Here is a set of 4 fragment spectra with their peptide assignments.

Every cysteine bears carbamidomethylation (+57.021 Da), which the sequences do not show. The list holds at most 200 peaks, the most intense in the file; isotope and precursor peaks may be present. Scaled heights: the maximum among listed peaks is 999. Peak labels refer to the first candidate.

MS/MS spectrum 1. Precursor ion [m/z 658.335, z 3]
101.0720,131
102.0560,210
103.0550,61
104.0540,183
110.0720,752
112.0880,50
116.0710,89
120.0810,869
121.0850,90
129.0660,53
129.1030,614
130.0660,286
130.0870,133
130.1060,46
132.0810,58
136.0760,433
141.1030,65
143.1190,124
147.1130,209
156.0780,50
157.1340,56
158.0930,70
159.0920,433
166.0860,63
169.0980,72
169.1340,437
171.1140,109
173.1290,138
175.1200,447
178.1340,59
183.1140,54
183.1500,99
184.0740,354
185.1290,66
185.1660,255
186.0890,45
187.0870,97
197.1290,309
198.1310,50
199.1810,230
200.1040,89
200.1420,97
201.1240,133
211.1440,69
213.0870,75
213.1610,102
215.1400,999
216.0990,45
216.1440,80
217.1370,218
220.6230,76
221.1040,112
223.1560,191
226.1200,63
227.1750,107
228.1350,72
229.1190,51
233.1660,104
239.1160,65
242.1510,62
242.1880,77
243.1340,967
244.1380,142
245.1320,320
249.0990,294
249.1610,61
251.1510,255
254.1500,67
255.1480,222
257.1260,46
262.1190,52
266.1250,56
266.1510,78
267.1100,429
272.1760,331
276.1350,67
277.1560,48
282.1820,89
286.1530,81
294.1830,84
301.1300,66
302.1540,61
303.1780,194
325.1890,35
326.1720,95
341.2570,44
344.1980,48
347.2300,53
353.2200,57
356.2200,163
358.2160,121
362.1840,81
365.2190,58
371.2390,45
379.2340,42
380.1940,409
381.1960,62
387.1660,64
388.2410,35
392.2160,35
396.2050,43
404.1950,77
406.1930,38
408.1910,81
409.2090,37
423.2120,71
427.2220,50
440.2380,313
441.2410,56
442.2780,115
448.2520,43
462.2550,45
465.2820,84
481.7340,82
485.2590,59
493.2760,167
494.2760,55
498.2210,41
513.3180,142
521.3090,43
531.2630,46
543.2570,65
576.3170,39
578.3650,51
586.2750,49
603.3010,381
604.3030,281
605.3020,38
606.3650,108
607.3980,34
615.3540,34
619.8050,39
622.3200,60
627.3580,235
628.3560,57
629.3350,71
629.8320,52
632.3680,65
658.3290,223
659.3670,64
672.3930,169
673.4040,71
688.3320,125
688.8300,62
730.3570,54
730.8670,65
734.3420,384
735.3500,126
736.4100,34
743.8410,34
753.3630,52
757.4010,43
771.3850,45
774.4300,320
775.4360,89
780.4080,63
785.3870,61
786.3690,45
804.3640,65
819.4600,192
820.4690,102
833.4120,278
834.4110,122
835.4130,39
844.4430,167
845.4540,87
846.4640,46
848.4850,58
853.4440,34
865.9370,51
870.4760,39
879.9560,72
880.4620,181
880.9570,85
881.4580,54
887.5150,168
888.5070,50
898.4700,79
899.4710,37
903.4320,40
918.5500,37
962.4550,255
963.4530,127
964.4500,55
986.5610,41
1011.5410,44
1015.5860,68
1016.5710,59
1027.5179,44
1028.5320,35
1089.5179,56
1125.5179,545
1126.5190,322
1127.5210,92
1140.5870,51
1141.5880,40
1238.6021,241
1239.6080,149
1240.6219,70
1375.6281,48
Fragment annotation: y1+ +R = 175.1200; y2+ +Q = 303.1780; y3+ +H = 440.2380; y3++ = 220.6230; y4+ +Y = 603.3010; y4++ = 302.1540; y5+ +M = 734.3420; y6+ +V = 833.4120; y7+ +E = 962.4550; y7++ = 481.7340; y8+ +Y = 1125.5179; y9+ +L = 1238.6021; y9++ = 619.8050; y10++ +H = 688.3320; y13++ +LIE = 865.9370; b2+ +LE = 243.1340; b3+ +L = 356.2200; b7+ = 848.4850; b9+ +YE = 1140.5870; y1-NH3+ = 158.0930; y2-NH3+ = 286.1530; y3-NH3+ = 423.2120; y4-NH3+ = 586.2750; a2+ = 215.1400; internal IEH-H2O = 362.1840; internal IEH = 380.1940; internal ELIE = 485.2590; internal LIEH = 493.2760; internal EHLY = 543.2570; immonium Q = 101.0720; immonium E = 102.0560; immonium M = 104.0540; immonium H = 110.0720; immonium R-NH3 = 112.0880; immonium Y = 136.0760; a2+ 13C = 216.1440; b2+ 13C = 244.1380; internal IEH 13C = 381.1960; y3+ 13C = 441.2410; internal LIEH 13C = 494.2760; y4+ 13C = 604.3030; y4+ 13C2 = 605.3020; y10++ 13C = 688.8300; y5+ 13C = 735.3500; y6+ 13C = 834.4110; y6+ 13C2 = 835.4130; y7+ 13C = 963.4530; y7+ 13C2 = 964.4500; y8+ 13C = 1126.5190; y8+ 13C2 = 1127.5210; b9+ 13C = 1141.5880; y9+ 13C = 1239.6080; y9+ 13C2 = 1240.6219
Candidate: LELIEHLYEVMYHQR
ID confidence: almost certain, 99%
Other possibilities: none close
Intensity explained: 40%; Cleavages seen: 12 of 14; Species: Neurospora crassa

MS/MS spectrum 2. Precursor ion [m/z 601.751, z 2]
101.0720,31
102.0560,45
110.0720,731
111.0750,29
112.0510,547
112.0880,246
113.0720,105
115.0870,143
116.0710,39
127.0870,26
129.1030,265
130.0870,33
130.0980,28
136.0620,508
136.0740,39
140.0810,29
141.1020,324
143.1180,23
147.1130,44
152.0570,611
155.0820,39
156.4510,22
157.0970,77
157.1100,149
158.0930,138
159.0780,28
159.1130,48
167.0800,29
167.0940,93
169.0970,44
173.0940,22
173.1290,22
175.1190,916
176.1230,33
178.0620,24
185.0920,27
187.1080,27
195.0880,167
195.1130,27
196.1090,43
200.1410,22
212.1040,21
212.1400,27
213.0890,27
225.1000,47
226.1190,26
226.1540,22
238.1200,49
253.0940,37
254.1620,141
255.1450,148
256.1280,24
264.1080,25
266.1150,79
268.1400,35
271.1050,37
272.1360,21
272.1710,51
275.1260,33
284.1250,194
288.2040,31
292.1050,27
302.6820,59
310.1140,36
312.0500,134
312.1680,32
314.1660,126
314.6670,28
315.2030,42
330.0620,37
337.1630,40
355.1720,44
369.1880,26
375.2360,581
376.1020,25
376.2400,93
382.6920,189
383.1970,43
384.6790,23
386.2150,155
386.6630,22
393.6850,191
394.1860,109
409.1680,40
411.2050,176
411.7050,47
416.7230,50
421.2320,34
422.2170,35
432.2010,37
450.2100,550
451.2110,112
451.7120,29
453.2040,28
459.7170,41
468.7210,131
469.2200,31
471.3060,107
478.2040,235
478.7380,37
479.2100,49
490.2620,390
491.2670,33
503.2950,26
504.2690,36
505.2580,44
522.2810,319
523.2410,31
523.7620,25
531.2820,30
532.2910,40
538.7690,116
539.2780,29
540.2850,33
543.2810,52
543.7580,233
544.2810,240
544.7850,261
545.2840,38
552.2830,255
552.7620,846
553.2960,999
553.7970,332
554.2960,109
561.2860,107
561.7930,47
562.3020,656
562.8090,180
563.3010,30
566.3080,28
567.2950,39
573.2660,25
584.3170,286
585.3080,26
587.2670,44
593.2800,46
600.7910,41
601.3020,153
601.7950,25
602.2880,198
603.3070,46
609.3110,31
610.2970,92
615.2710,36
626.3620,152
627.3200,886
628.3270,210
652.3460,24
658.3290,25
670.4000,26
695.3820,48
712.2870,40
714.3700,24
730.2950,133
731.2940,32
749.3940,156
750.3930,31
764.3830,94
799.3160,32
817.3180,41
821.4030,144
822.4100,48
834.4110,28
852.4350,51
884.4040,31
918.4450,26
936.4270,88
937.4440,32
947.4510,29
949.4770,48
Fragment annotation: y1+ +R = 175.1190; y2+ +I = 288.2040; y3+ +S = 375.2360; y4+ +D = 490.2620; y5+ +H = 627.3200; y5++ = 314.1660; y6+ +H = 764.3830; y6++ = 382.6920; y7+ +G = 821.4030; y7++ = 411.2050; y8+ +D = 936.4270; y8++ = 468.7210; y1-H2O+ = 157.1100; y1-NH3+ = 158.0930; y5-H2O+ = 609.3110; y5-NH3+ = 610.2970; y8-H2O++ = 459.7170; b2-H3PO4+ = 169.0970; b3-H3PO4+ = 284.1250; b5-H3PO4+ = 478.2040; b6-H3PO4+ = 615.2710; b7-H3PO4+ = 730.2950; b8-H3PO4+ = 817.3180; b8-H3PO4++ = 409.1680; parent-H3PO4++ = 552.7620; internal DGH = 310.1140; immonium H = 110.0720; immonium R-NH3 = 112.0880; immonium H 13C = 111.0750; y1+ 13C = 176.1230; y5++ 13C = 314.6670; y3+ 13C = 376.2400; y6++ 13C = 383.1970; y7++ 13C = 411.7050; y8++ 13C = 469.2200; b5-H3PO4+ 13C = 479.2100; y4+ 13C = 491.2670; y5+ 13C = 628.3270; b7-H3PO4+ 13C = 731.2940; y7+ 13C = 822.4100
Candidate: S[+79.9663]VDGHHDSIR
ID confidence: almost certain, 99%
Other possibilities: none close
Intensity explained: 38%; Cleavages seen: 8 of 9; Species: Neurospora crassa

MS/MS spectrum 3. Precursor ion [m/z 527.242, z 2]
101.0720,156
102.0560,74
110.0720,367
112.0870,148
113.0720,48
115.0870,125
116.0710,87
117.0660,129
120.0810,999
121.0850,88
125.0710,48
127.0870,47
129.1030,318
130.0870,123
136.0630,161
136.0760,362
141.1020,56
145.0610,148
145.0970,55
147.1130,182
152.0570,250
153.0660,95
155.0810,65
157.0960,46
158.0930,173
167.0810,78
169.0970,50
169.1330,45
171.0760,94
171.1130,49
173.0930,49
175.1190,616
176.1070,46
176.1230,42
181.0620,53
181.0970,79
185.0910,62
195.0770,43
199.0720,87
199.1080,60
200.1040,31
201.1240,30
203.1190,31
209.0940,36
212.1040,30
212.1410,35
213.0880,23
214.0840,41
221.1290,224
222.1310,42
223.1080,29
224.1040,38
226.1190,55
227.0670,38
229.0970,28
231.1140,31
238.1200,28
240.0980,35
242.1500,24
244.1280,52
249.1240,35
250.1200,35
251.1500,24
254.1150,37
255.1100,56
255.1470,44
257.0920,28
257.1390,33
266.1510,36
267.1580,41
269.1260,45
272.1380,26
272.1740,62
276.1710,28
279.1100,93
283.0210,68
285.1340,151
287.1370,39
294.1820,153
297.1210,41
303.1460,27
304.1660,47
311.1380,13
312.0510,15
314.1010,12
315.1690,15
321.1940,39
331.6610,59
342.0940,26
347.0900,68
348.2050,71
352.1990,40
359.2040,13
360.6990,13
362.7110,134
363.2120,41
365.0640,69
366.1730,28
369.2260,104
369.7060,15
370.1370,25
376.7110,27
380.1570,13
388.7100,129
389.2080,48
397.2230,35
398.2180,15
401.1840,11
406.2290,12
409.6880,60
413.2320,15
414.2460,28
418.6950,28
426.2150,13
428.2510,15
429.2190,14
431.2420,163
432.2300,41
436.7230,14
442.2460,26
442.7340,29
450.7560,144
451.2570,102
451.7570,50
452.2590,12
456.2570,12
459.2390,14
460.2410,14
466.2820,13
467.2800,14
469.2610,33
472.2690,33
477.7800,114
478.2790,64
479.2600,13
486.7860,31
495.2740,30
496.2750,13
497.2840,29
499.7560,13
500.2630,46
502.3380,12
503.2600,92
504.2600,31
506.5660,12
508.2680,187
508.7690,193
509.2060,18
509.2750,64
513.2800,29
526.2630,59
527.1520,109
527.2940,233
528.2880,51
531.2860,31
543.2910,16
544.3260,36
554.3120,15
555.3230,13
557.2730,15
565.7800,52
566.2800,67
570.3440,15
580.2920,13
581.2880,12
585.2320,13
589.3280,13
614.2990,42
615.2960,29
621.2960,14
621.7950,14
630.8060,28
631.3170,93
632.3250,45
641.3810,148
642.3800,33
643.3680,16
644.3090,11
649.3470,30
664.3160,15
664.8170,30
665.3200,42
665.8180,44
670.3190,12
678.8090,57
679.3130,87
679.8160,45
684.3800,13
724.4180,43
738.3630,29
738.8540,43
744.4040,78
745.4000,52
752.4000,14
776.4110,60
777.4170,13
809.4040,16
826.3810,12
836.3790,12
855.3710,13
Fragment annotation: y1+ +K = 147.1130; y2+ +F = 294.1820; y3+ +H = 431.2420; y4+ +L = 544.3260; y5+ +P = 641.3810; y5++ = 321.1940; b2+ +GS = 145.0610; y1-H2O+ = 129.1030; y1-NH3+ = 130.0870; y2-H2O+ = 276.1710; y3-H2O+ = 413.2320; y6-H3PO4+ = 724.4180; y6-H3PO4++ = 362.7110; y7-H3PO4++ = 406.2290; b3-H2O+ = 214.0840; b8-H3PO4+ = 809.4040; a2+ = 117.0660; internal PLH = 348.2050; internal LHF = 398.2180; internal PLHF = 495.2740; immonium H = 110.0720; immonium F = 120.0810; immonium F 13C = 121.0850; y6-H3PO4++ 13C = 363.2120; internal PLHF 13C = 496.2750; y5+ 13C = 642.3800
Candidate: GSST[+79.9663]PLHFK
ID confidence: highly likely, 95%
Other possibilities: GSS[+79.9663]TPLHFK (less likely, 5%)
These differ only in where the modification sits.
Intensity explained: 26%; Cleavages seen: 6 of 8; Species: Neurospora crassa

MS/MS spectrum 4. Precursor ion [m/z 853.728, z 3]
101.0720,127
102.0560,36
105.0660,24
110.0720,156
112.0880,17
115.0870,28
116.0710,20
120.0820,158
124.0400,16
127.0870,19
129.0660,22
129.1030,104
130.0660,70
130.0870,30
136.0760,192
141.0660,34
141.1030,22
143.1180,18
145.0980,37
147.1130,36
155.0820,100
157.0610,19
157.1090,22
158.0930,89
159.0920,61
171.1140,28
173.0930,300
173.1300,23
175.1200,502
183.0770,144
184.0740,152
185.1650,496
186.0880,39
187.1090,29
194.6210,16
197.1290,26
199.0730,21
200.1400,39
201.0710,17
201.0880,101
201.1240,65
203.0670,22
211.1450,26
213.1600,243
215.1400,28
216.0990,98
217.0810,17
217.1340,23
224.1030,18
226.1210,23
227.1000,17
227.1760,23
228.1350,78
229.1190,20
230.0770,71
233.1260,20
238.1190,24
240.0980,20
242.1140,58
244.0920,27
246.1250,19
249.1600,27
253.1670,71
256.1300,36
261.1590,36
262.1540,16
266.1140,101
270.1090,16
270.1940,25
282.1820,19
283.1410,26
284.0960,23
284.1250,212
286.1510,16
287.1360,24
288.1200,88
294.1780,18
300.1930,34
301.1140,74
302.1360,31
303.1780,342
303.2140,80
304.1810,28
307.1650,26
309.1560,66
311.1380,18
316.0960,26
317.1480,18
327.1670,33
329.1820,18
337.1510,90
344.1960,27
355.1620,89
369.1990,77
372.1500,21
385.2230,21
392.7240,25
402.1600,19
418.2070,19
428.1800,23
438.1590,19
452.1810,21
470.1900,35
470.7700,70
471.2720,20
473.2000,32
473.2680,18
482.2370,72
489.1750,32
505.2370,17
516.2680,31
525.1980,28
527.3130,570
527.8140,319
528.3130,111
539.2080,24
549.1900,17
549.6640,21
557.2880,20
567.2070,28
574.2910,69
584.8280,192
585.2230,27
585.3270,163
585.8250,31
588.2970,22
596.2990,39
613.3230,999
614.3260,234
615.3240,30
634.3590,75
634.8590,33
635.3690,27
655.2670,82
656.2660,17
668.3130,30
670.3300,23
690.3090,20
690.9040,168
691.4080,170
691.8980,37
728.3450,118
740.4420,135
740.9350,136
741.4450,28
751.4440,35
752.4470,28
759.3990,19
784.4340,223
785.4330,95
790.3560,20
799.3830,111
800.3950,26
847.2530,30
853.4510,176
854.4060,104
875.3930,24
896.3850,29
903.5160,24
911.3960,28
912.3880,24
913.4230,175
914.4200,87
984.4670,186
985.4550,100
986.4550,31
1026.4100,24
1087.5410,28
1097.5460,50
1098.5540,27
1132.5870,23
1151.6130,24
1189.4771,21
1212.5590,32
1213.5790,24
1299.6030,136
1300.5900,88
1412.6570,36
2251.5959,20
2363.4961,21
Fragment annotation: y1+ +R = 175.1200; y3+ +GH = 369.1990; y4+ +F = 516.2680; y5+ +P = 613.3230; y5++ = 307.1650; y6+ +D = 728.3450; y7+ +A = 799.3830; y8+ +N = 913.4230; y9+ +A = 984.4670; y10+ +L = 1097.5460; y11+ +D = 1212.5590; y12+ +S = 1299.6030; b2+ +EA = 201.0880; b3+ +T = 302.1360; y1-H2O+ = 157.1090; y1-NH3+ = 158.0930; y5-NH3+ = 596.2990; y8-NH3+ = 896.3850; b2-H2O+ = 183.0770; b3-H2O+ = 284.1250; b4-H2O+ = 355.1620; b5-H2O+ = 470.1900; b6-NH3+ = 585.2230; b7-H2O+ = 655.2670; a1+ = 102.0560; a2+ = 173.0930; internal TAD-H2O = 270.1090; internal ASQ = 287.1360; internal TAD = 288.1200; internal ADN = 301.1140; internal SQL = 329.1820; internal ADNA = 372.1500; internal TADN = 402.1600; immonium Q = 101.0720; immonium H = 110.0720; immonium R-NH3 = 112.0880; immonium F = 120.0820; y5+ 13C = 614.3260; y5+ 13C2 = 615.3240; b7-H2O+ 13C = 656.2660; y8+ 13C = 914.4200; y10+ 13C = 1098.5540
Candidate: EATADNASTASQLSDLANADPFGHR
ID confidence: almost certain, 99%
Other possibilities: none close
Intensity explained: 37%; Cleavages seen: 13 of 24; Species: Neurospora crassa

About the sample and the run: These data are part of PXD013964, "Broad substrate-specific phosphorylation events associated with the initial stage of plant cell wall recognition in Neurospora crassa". Source species: Neurospora crassa. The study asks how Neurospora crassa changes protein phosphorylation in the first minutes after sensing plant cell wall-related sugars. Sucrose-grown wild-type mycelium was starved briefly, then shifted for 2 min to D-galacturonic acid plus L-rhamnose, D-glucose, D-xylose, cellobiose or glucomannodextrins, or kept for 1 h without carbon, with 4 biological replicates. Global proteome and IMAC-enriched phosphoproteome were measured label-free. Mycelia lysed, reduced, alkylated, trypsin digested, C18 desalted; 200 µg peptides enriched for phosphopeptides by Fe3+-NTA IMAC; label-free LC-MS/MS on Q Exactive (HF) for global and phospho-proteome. enzyme=trypsin.